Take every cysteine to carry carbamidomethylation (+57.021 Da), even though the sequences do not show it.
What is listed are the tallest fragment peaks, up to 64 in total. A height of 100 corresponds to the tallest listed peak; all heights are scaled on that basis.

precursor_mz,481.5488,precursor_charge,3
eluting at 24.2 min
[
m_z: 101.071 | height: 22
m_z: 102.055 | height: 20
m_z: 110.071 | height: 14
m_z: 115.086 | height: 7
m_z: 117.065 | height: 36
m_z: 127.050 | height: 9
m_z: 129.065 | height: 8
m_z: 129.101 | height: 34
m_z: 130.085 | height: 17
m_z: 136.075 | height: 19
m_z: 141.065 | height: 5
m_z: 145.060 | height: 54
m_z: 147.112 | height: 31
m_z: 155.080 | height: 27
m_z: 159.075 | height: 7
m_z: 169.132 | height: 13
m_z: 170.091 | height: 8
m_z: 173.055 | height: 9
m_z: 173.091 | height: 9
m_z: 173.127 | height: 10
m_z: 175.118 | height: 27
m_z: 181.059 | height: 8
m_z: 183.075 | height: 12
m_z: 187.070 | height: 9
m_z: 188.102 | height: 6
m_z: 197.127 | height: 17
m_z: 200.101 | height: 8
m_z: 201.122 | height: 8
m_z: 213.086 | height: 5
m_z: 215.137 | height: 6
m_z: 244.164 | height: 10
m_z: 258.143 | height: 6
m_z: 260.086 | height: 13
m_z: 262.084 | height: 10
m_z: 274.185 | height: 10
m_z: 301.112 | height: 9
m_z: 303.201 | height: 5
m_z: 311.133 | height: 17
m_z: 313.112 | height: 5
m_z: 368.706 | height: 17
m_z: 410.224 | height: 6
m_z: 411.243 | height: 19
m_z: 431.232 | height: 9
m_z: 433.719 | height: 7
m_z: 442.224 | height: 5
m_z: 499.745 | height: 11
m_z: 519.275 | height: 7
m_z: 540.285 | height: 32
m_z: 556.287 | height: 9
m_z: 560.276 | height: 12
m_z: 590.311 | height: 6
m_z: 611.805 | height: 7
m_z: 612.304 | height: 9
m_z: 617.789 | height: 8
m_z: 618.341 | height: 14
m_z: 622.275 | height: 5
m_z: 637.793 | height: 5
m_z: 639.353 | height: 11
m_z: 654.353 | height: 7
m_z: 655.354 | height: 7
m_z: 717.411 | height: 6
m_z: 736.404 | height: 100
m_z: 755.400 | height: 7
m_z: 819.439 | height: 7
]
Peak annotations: 175.118 y1+, 274.185 y2+, 411.243 y3+, 540.285 y4+, 639.353 y5+, 736.404 y6+, 368.706 y6++, 442.224 y7++, 145.060 b2+, 260.086 b3+, 819.439 y7-CH4SO+, 410.224 y7-CH4SO++, 127.050 b2-H2O+, 117.065 a2+, 301.112 int GEN, 102.055 Imm-E, 110.071 Imm-H
Best candidate: SGDGENM(+15.99)PVEHVR
Match probability: 99%
Could also be: none close
Mods: oxidation on M7 | Bonds covered: 9 of 12 | Organism: Sparus aurata | Order not fixed by the main ion series: S1-G2, G4-N6

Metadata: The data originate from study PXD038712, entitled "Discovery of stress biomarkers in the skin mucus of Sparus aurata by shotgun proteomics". Origin (species): Sparus aurata. Sample details: material: skin mucus; treatment: hypoxia. The protease used was trypsin. Acquired on Q Exactive.